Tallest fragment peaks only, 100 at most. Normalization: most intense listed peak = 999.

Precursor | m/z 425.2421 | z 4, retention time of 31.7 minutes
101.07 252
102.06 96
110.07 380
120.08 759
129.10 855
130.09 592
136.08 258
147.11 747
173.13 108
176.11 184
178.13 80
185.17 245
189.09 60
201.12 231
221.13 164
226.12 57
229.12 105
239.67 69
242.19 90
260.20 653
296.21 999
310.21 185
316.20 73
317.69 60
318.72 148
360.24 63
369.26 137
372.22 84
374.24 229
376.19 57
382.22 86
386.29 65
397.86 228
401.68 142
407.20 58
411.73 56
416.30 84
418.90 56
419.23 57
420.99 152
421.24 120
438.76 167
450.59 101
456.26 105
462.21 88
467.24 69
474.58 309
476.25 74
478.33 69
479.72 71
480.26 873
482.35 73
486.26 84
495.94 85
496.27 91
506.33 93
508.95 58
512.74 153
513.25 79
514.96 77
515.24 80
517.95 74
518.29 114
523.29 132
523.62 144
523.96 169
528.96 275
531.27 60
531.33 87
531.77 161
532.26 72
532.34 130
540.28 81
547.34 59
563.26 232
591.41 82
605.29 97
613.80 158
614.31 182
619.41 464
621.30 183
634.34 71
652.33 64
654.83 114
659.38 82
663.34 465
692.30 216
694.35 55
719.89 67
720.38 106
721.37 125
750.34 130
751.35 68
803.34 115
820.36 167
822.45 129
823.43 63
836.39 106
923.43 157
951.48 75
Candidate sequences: {"LVRLHQEYQRDLK": "99%"}
Monoisotopic mass: 1696.9373 Da
Error: +1.2 ppm
Explained intensity: 50%
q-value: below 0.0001
From protein: Nesprin-1 (Syne1, Q6ZWR6)
Protein positions: 3488-3500
Protein's organism: Mus musculus
Neutral mass: 1696.939 Da
Peak annotations: 147.11 (y1), 260.20 (y2), 531.33 (y4), 659.38 (y5), 822.45 (y6), 411.73 (y6^2), 951.48 (y7), 476.25 (y7^2), 540.28 (y8^2), 495.94 (y11^3), 528.96 (y12^3), 369.26 (b3), 482.35 (b4), 619.41 (b5), 310.21 (b5^2), 374.24 (b6^2), 438.76 (b7^2), 719.89 (b11^2), 480.26 (b11^3), 517.95 (b12^3), 129.10 (y1-H2O), 130.09 (y1-NH3), 242.19 (y2-H2O), 467.24 (y7-H2O^2), 531.27 (y8-H2O^2), 531.77 (y8-NH3^2), 185.17 (a2), 591.41 (a5), 420.99 (p-NH3^4), 563.26 (YQRD internal), 101.07 (imm(Q)), 102.06 (imm(E)), 110.07 (imm(H)), 136.08 (imm(Y)), 421.24 (p-NH3^4 isotope), 496.27 (y11^3 isotope), 518.29 (b12^3 isotope), 720.38 (b11^2 isotope)

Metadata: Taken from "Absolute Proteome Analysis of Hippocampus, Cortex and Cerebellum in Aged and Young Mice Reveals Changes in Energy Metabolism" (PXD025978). The biological source of the sample is Mus musculus. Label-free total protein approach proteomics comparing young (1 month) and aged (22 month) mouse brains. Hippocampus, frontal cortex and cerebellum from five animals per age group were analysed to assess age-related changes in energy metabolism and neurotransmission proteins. Experimental condition: strain: C57BL/10J; extract: SDS lysate, MED FASP LysC and trypsin digest. Peptides were generated by digestion with trypsin. Note that the data were acquired on Q Exactive HF with HCD fragmentation.